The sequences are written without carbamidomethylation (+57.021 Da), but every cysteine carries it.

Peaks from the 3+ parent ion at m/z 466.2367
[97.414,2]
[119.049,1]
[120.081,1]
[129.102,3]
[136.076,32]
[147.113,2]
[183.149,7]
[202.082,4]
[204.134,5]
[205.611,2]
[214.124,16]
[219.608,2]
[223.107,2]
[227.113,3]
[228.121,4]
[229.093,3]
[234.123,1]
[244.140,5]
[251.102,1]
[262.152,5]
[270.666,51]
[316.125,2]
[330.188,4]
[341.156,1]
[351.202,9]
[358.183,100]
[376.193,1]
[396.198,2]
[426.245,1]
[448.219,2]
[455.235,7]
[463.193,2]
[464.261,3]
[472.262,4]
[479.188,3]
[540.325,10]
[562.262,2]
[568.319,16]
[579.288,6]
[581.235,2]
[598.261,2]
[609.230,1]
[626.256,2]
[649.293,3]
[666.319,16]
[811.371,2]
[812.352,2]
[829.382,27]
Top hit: SRNPIYSNNFGK 99%
Formula: C61H93N19O19 | Calculated monoisotopic mass: 1395.6895 Da | Error: -0.9 ppm | Intensity explained: 73% | Bond coverage: 9 of 11 | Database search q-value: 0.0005 | Measured neutral mass: 1395.688 Da | Stretches of unproven order: S1-R2
Annotation: 120.08 (immonium F) | 129.10 (y1-H2O) | 136.08 (immonium Y) | 147.11 (y1) | 202.08 (int SN) | 204.13 (y2) | 219.61 (b4-NH3++) | 223.11 (int YS-CO) | 227.11 (b2-NH3) | 228.12 (b4++) | 229.09 (int NN) | 244.14 (b2) | 251.10 (int YS) | 316.13 (int SNN) | 330.19 (a3) | 341.16 (b3-NH3) | 351.20 (y3) | 358.18 (b3) | 448.22 (y4-NH3) | 455.24 (b4) | 463.19 (int SNNF) | 479.19 (int YSNN) | 540.33 (a5) | 562.26 (y5-NH3) | 568.32 (b5) | 579.29 (y5) | 649.29 (y6-NH3) | 666.32 (y6) | 811.37 (y7-H2O) | 812.35 (y7-NH3) | 829.38 (y7)

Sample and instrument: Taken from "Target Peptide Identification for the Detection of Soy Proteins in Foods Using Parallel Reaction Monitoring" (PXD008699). organism=Glycine max. Soy ingredients extracted in 50 mM Tris-HCl pH 8.6 with 6 M urea, 20 mM DTT, 1% PVPP; in-solution trypsin digestion, C18 spin column cleanup; LC-MS/MS top 10 data-dependent acquisition on Q Exactive Plus Orbitrap. Recorded for this sample: material: seed (soy ingredient); extract: Tris-HCl urea DTT PVPP buffer, tryptic digest. Proteins were subjected to digestion with trypsin. Method used for fragmentation: HCD.